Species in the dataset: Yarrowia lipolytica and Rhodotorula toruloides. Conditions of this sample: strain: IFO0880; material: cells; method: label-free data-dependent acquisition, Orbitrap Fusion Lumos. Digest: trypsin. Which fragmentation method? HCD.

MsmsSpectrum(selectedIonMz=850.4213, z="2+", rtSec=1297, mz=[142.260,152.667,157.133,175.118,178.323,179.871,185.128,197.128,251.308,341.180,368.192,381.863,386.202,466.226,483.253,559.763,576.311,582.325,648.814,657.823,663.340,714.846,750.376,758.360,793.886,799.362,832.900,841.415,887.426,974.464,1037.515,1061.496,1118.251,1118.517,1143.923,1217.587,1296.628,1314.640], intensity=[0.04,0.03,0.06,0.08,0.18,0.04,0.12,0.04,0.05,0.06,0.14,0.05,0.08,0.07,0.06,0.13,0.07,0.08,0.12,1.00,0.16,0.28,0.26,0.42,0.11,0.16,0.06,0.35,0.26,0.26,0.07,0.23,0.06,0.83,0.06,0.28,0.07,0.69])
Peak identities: 175.118 (y1), 576.311 (y6), 663.340 (y7), 750.376 (y8), 887.426 (y9), 974.464 (y10), 1061.496 (y11), 1118.517 (y12), 559.763 (y12^2), 1217.587 (y13), 1314.640 (y14), 657.823 (y14^2), 714.846 (y15^2), 758.360 (y16^2), 793.886 (y17^2), 185.128 (b2), 386.202 (b4), 483.253 (b5), 582.325 (b6), 1037.515 (b11), 1296.628 (y14-H2O), 648.814 (y14-H2O^2), 368.192 (b4-H2O), 466.226 (b5-NH3), 157.133 (a2), 841.415 (parent-H2O^2), 197.128 (PV internal), 341.180 (PVGS internal)
Rank 1: LASNPVGSSHSSGSSAVR (confidence 0.99)
Modifications: none; Elemental formula: C68H114N24O27; Error: -0.3 ppm; Share of listed intensity explained: 90%; Bonds covered: 13 of 17; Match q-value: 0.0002; From protein: non-specific serine/threonine protein kinase (FGENESH: predicted gene_12.273, A0A0K3CNI5); Location: 213-230; Precursor neutral mass: 1698.828 Da; Residues whose order the peaks leave open: G13-V17